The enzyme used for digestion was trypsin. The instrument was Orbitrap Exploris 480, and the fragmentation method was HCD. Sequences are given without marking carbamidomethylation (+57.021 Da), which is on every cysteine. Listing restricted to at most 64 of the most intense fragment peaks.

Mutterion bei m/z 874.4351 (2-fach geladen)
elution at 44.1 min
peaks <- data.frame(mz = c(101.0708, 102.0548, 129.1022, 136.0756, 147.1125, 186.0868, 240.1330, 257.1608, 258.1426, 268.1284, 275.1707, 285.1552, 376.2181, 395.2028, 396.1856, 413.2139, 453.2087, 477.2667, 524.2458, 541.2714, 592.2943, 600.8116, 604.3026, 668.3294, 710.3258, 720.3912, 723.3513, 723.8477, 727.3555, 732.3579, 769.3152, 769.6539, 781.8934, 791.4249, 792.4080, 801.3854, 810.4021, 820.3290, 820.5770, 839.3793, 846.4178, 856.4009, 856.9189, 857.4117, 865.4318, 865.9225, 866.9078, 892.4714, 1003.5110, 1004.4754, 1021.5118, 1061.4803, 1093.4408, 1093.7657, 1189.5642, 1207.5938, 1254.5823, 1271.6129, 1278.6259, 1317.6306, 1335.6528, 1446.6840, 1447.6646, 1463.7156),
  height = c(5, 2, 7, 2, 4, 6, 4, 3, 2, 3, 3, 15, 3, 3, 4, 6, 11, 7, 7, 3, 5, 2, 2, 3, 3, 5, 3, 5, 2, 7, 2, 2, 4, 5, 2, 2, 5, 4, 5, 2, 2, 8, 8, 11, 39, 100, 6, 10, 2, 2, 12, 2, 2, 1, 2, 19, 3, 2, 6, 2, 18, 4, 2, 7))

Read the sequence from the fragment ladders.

Precursor record: m/z 874.4351 | charge 2+ | neutral mass 1746.856 Da.

y series, C-terminal residue first, counted from water plus a proton (19.018):
y1 147.1125: +128.0947 = K
y2 275.1707: +128.0582 = Q
y3 376.2181: +101.0474 = T
y4 477.2667: +101.0486 = T
y5 592.2943: +115.0276 = D
y6 720.3912: +128.0969 = K
y7 791.4249: +71.0337 = A
y8 892.4714: +101.0465 = T
y9 1021.5118: +129.0404 = E
y10 1207.5938: +186.0820 = W
y11 1278.6259: +71.0321 = A
y12 1335.6528: +57.0269 = G
y13 1463.7156: +128.0628 = Q
The whole peptide (MH+) lies 284.15 above the last y ion, matching tentatively F + H, or Q + R, order unknown

From the N-terminus, the b series, with one proton (1.007) as its origin:
b2 186.0868: +185.0795 = tentatively A + N, or G + Q, order unknown
b3 285.1552: +99.0684 = V
b4 413.2139: +128.0587 = Q
b(n) 541.2714: +128.0575 = tentatively Q, or A + G, order unknown
b(n) 727.3555: +186.0841 = W
b(n) 856.4009: +129.0454 = E

Putting the steps together: {185.0795}VQGAWETAKDTTQK. This is not a full sequence.

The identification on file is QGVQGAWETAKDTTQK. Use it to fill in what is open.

185.0795 Da is QG, whose residues add up to 185.080.
The whole peptide comes to 1746.854 Da, against 1746.856 measured.

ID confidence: confident
Ion assignments:
a1 101.0708
E immonium 102.0548
y1-H2O 129.1022
y1 147.1125
b2 186.0868
a3 257.1608
y2-NH3 258.1426
b3-NH3 268.1284
y2 275.1707
b3 285.1552
y3 376.2181
b4-H2O 395.2028
b4-NH3 396.1856
b4 413.2139
b5-NH3 453.2087
y4 477.2667
b6-NH3 524.2458
b6 541.2714
y5 592.2943
y10 2+ 604.3026
y12 2+ 668.3294
b7-NH3 710.3258
y6 720.3912
y13-H2O 2+ 723.3513
y13-NH3 2+ 723.8477
b7 727.3555
y13 2+ 732.3579
y14 2+ 781.8934
y7 791.4249
b15 2+ 801.3854
y15 2+ 810.4021
b8 856.4009
p-H2O 2+ 865.4318
p-NH3 2+ 865.9225
y8 892.4714
y9-H2O 1003.5110
y9 1021.5118
y10 1207.5938
b12-NH3 1254.5823
y11 1278.6259
y12-H2O 1317.6306
y12 1335.6528
y13-NH3 1446.6840
y13 1463.7156